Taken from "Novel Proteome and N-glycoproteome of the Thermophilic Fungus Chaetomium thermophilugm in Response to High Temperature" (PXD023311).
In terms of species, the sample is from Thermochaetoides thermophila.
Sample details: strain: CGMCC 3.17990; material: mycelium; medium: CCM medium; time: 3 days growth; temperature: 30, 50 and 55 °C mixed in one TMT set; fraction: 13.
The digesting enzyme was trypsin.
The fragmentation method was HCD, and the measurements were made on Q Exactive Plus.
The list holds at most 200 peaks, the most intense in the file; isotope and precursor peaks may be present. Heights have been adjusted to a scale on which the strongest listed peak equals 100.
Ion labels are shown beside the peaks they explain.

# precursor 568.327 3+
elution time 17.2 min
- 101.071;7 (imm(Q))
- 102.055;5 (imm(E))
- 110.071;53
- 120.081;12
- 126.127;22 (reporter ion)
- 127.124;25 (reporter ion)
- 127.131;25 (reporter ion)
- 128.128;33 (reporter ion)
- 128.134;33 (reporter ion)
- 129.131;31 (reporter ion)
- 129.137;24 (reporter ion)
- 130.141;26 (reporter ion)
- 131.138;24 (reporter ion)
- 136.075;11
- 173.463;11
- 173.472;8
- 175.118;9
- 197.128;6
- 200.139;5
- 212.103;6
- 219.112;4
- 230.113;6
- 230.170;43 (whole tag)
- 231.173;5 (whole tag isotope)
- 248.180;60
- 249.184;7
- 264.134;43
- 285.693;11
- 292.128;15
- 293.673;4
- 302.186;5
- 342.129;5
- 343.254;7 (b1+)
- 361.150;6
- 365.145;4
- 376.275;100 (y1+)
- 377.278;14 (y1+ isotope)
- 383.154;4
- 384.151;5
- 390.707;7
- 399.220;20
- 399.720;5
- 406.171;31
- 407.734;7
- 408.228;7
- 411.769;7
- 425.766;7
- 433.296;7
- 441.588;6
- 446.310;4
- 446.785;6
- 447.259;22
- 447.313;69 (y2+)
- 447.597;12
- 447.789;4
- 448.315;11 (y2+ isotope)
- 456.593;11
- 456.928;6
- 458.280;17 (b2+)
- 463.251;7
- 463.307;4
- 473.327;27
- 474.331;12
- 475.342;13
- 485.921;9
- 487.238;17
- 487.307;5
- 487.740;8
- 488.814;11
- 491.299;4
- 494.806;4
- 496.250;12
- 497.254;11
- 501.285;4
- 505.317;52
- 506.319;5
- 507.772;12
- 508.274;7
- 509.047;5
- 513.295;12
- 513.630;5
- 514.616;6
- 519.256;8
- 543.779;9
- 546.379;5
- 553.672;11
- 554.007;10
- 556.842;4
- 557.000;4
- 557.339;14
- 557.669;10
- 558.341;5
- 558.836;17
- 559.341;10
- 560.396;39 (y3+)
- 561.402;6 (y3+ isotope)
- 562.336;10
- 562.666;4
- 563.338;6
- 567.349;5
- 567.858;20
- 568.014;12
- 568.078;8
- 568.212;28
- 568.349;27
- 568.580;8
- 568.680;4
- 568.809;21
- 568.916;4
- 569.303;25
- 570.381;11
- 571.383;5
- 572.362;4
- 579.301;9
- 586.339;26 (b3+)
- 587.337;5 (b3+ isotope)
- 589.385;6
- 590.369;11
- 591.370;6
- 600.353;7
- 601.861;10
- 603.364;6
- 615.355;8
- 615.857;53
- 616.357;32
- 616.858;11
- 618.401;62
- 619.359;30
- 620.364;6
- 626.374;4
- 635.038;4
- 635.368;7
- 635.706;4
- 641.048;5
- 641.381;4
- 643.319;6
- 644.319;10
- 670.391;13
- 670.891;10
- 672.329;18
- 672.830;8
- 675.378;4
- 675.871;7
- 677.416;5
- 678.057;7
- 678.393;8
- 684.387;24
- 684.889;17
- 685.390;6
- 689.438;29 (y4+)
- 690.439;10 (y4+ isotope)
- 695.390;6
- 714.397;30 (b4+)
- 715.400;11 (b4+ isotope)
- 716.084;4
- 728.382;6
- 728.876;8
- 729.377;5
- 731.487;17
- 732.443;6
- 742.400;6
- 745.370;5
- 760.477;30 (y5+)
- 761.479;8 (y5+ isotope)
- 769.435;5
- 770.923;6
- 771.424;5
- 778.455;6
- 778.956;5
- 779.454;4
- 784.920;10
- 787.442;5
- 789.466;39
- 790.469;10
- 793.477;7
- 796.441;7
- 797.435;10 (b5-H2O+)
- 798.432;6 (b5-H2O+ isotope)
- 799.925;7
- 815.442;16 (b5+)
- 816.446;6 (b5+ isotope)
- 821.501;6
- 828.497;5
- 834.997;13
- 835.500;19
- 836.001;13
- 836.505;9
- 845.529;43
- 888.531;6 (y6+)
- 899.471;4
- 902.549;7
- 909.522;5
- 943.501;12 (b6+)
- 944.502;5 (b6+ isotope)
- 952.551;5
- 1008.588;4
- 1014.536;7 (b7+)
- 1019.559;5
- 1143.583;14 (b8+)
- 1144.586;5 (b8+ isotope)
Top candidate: (tmt)-LDQQTQAEIAK(tmt) [99%]
Modified residues: a TMT 6/10/11-plex tag on the N-terminus and a TMT 6/10/11-plex tag on K11
Chemical formula: C68[13C]8H129N17[15N]2O24
Calculated monoisotopic mass: 1701.9667 Da
Backbone bonds with an ion: 10 of 10
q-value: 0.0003
Precursor neutral mass: 1701.959 Da